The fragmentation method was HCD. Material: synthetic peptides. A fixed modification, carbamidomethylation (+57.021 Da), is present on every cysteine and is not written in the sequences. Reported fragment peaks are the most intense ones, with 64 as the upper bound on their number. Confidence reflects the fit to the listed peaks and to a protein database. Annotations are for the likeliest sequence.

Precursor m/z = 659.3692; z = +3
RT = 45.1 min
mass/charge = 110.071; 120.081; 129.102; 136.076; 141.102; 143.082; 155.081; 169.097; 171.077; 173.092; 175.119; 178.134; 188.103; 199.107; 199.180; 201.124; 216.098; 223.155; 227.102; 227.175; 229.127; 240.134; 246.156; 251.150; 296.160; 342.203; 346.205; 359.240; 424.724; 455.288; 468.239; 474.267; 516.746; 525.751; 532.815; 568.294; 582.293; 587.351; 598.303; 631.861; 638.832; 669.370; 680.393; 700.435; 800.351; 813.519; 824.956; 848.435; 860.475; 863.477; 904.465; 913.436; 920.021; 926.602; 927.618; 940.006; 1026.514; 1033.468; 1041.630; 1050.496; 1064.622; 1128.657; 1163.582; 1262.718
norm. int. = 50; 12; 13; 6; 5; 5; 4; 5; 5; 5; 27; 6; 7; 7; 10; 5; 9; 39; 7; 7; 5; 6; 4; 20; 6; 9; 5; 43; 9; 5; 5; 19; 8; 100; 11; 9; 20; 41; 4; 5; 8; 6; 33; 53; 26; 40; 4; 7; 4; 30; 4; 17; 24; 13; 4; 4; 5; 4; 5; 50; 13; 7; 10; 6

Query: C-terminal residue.
R, arginine.

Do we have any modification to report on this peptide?
No.

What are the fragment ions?
- 525.75: b10²⁺
- 700.44: y6
- 110.07: imm. H
- 1050.50: b10
- 359.24: y3
- 587.35: y5
- 813.52: y7
- 223.16: a2
- 863.48: y16²⁺
- 175.12: y1
- 920.02: y17²⁺
- 582.29: b11²⁺
- 251.15: b2
- 474.27: y4
- 926.60: y8
- 199.18: int IL-CO
- 1163.58: b11
- 342.20: int DIL
- 424.72: b8²⁺
- 516.75: b10-H2O²⁺
- 638.83: b12²⁺
- 848.44: b8
- 1128.66: y10
- 227.18: int IL
- 169.10: int PA
- 468.24: b9²⁺
- 141.10: int PA-CO
- 1041.63: y9
- 229.13: y2-NH3
- 455.29: y8-NH3²⁺
- 246.16: y2
- 1033.47: b10-NH3

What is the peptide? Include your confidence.
#1 HIGRSPAESDILLLDIAR - 99%

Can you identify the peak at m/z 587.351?
m/z 587.351 = y5; the last 5 residues (LDIAR), charge 1+.

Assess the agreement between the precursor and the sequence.
Compared with the calculated m/z (659.3690), the error amounts to +0.4 ppm.

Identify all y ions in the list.
y1, y2, y3, y4, y5, y6, y7, y8, y9, y10, y16 and y17.

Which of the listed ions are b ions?
b2, b8, b9, b10, b11 and b12.